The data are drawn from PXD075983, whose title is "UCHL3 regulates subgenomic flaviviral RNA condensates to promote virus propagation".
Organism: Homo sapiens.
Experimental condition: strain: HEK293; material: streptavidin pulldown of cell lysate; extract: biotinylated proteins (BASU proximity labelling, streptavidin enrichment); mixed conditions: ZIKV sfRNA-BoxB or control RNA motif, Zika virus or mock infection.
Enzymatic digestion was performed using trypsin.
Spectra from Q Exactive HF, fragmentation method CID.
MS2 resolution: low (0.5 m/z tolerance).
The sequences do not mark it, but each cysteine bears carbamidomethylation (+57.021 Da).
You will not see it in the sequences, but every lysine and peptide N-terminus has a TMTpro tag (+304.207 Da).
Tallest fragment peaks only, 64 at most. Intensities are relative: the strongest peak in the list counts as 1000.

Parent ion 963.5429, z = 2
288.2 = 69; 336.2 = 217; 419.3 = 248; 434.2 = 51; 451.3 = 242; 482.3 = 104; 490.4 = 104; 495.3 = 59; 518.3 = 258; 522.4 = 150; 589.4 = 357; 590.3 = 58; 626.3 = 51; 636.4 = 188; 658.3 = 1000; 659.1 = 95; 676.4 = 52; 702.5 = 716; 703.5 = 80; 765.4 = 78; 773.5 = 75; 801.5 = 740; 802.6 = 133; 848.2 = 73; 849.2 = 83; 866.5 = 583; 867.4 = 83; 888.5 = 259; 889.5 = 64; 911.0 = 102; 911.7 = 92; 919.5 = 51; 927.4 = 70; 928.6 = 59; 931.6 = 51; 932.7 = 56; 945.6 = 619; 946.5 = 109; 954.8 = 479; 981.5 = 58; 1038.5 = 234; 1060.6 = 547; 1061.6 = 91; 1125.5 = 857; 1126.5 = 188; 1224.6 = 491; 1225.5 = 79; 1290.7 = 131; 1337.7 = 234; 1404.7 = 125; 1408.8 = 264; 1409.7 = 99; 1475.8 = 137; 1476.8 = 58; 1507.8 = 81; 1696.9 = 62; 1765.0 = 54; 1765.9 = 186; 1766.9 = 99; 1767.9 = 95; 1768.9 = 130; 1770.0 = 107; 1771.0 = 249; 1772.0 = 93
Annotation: 419.3 b1; 434.2 y1-NH3; 451.3 y1; 482.3 y6-H2O++; 490.4 a2; 518.3 b2; 522.4 y2; 589.4 b3; 590.3 b3 13C; 636.4 y3; 702.5 b4; 703.5 b4 13C; 765.4 y4; 773.5 a5; 801.5 b5; 802.6 b5 13C; 866.5 y5; 867.4 y5 13C; 888.5 b6; 889.5 b6 13C; 927.4 b7-H2O; 945.6 b7; 946.5 b7 13C; 954.8 parent-H2O++; 981.5 y6; 1038.5 y7; 1060.6 b8; 1061.6 b8 13C; 1125.5 y8; 1126.5 y8 13C; 1224.6 y9; 1225.5 y9 13C; 1290.7 b10; 1337.7 y10; 1404.7 b11; 1408.8 y11; 1409.7 y11 13C; 1475.8 b12; 1476.8 b12 13C; 1507.8 y12
Matches:
1) NVALVSGDTENAK 99%
Formula: C70[13C]14H142N18[15N]4O28
Theoretical neutral mass: 1925.0715 Da
Intensity explained: 75%
Bond coverage: 12 of 12
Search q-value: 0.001
Protein match: Extracellular matrix protein 1 (ECM1, Q16610)
Position in protein: 506-518
Taxon: Homo sapiens
Residues whose order the peaks leave open: none